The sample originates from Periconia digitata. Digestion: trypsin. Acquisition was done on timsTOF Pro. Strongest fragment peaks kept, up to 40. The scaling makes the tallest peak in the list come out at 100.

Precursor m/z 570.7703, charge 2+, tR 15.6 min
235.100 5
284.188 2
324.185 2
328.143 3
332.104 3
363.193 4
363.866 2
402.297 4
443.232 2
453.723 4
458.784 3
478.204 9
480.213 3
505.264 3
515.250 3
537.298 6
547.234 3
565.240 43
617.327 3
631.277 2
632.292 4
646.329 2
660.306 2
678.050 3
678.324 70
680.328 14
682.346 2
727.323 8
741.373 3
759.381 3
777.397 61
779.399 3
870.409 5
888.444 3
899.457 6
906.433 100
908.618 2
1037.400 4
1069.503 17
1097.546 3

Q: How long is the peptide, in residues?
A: The peptide has 10 residues.

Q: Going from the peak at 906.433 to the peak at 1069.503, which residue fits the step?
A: A gap of 163.070 fits tyrosine (Y), residue mass 163.063.

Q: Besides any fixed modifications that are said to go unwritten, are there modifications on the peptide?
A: No modification to report.

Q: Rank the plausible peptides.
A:
#1 AYEVLSDSEK (high, 99%)

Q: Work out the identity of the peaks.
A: [(363.193, "y3"), (453.723, "y8++"), (505.264, "internal YEVL"), (547.234, "y5-H2O"), (565.240, "y5"), (678.324, "y6"), (759.381, "y7-H2O"), (777.397, "y7"), (888.444, "y8-H2O"), (906.433, "y8"), (1069.503, "y9")]